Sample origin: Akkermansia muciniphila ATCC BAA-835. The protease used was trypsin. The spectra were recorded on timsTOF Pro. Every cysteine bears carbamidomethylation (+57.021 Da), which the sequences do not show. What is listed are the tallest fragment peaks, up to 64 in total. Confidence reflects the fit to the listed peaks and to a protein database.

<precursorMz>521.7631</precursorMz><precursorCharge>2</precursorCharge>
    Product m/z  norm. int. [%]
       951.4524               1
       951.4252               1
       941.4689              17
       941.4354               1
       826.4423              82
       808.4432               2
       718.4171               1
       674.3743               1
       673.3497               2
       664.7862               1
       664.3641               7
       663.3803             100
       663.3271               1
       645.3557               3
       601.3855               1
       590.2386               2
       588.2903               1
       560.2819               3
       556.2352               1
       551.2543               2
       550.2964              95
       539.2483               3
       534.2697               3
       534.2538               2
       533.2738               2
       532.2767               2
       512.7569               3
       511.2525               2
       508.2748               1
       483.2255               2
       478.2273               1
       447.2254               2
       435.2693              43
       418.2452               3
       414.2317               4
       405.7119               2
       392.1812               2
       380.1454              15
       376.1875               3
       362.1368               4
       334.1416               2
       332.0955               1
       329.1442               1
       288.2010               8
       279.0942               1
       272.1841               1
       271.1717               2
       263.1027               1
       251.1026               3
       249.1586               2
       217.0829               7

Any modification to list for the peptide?
No, there is none to report.

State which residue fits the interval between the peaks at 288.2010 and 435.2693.
The distance between the peaks is 147.0683, which fits the residue mass of phenylalanine (F), 147.0684.

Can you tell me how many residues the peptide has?
Residues: 8.

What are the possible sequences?
TDYLDFLR, probability 0.99

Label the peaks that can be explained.
mz,ion
217.0829,b2
251.1026,int(DY-28)
263.1027,int(DF)
279.0942,int(DY)
288.2010,y2
362.1368,b3-18
376.1875,int(LDF)
380.1454,b3
392.1812,int(DYL)
418.2452,y3-17
435.2693,y3
512.7569,parent-18^2
533.2738,y4-17
539.2483,int(YLDF)
550.2964,y4
590.2386,b5-18
663.3803,y5
826.4423,y6
941.4689,y7

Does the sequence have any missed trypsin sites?
No.

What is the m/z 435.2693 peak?
m/z 435.2693 corresponds to y3, i.e. the last 3 residues (FLR), charge 1+.

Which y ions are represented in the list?
y2, y3, y4, y5, y6 and y7.